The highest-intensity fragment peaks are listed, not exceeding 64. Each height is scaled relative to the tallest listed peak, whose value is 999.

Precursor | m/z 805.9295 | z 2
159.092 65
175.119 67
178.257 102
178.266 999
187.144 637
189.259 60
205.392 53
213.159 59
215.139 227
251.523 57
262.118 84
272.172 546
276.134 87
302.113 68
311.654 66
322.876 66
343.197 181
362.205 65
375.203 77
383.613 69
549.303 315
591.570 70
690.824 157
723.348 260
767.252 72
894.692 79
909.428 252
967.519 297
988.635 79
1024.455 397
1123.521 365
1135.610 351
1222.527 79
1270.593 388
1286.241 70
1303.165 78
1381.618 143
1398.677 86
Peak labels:
ion	m/z
y1	175.12
y2	272.17
y9	967.52
y11	1135.61
b2	215.14
b3	362.21
a2	187.14
int LFN	375.20
ID: TLFNPAPAIADLDPR
How sure: 0.90
Modifications: none | Molecular formula: C73H115N19O22 | Calculated monoisotopic mass: 1609.8464 Da | Observed mass: 1609.844 Da | Residues the ladder does not order: T1-L2, P5-A6, P7-D13

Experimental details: Baboons were injected in the striatum with small or large alpha-synuclein proteopathic seeds purified from Parkinson's disease brains to study prion-like spreading in primates. Proteomics of the putamen (local) and entorhinal cortex (distant) was performed to assess temporal and spatial responses to seed injection. Experimental condition: organism: Papio (baboon). Proteolysis was carried out with trypsin. Acquisition details: instrument Orbitrap Fusion Lumos, fragmentation HCD.